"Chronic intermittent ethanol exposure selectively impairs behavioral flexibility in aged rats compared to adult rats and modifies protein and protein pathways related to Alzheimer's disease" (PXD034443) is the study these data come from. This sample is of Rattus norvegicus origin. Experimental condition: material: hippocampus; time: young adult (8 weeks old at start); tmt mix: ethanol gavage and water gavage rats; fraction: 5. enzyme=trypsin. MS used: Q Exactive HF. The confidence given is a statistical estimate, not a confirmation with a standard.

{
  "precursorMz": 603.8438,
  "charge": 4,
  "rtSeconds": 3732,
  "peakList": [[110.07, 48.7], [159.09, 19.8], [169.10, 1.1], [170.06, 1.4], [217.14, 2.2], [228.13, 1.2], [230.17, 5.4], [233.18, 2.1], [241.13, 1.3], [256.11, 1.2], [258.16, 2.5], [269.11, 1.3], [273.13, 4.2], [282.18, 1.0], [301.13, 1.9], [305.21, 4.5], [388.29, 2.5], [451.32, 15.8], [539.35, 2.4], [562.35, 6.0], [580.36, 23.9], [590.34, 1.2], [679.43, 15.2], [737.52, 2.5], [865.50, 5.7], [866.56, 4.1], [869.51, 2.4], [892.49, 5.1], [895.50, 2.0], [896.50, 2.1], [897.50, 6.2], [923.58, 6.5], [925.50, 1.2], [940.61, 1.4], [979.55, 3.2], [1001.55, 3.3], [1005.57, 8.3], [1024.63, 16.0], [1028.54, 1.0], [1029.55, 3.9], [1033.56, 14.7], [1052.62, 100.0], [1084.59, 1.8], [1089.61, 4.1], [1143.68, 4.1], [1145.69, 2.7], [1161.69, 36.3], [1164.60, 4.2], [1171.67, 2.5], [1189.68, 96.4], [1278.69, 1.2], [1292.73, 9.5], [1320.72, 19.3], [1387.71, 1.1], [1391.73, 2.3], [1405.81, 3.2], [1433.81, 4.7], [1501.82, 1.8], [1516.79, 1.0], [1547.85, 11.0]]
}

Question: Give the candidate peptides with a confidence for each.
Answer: (tmtpro)-K(tmtpro)EGEHMINWVEK(tmtpro)
Reliability: 99%

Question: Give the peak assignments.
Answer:
451.32,y1
580.36,y2
679.43,y3
865.50,y4
979.55,y5
737.52,b1
866.56,b2
923.58,b3
1052.62,b4
1189.68,b5
1320.72,b6
1433.81,b7
1547.85,b8
562.35,y2-H2O
1171.67,b5-H2O
1024.63,a4
1161.69,a5
1292.73,a6
1405.81,a7
228.13,int. IN
269.11,int. HM
273.13,int. NW-CO
301.13,int. NW
110.07,H immonium
159.09,W immonium
305.21,cleaved tag

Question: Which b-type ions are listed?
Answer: b1, b2, b3, b4, b5, b6, b7 and b8.

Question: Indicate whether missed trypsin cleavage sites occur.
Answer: 1 altogether: after K1.

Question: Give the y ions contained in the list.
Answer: y1, y2, y3, y4 and y5.